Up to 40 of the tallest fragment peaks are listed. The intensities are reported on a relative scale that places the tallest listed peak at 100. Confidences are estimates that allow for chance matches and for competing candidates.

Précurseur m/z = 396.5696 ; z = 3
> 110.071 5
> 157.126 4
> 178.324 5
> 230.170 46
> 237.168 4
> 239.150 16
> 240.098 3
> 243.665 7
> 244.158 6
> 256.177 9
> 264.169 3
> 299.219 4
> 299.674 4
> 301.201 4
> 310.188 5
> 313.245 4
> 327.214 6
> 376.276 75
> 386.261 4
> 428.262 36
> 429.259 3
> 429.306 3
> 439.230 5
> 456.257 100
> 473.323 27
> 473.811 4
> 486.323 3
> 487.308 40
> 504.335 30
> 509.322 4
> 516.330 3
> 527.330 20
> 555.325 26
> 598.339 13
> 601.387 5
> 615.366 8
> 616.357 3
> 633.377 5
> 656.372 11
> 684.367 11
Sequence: VRAEVEQK[TMT6plex] (prob. 0.99)
Chemical formula: C48[13C]4H91N14[15N]O16
Explained intensity: 81%
Organism: Homo sapiens
Assigned peaks: [(230.170, "whole tag"), (239.150, "b2-NH3"), (244.158, "y2-NH3++"), (256.177, "b2"), (299.219, "a3"), (310.188, "b3-NH3"), (327.214, "b3"), (376.276, "y1"), (428.262, "a4"), (439.230, "b4-NH3"), (456.257, "b4"), (486.323, "y2-H2O"), (487.308, "y2-NH3"), (504.335, "y2"), (527.330, "a5"), (555.325, "b5"), (615.366, "y3-H2O"), (616.357, "y3-NH3"), (633.377, "y3"), (656.372, "a6"), (684.367, "b6")]

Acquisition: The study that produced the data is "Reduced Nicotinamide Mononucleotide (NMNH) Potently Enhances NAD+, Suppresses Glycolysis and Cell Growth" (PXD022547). The sample under study is from Homo sapiens. Conditions of this sample: material: cultured cells. The digest was prepared with trypsin. Fragmentation was carried out by HCD, with Orbitrap Fusion Lumos as the instrument.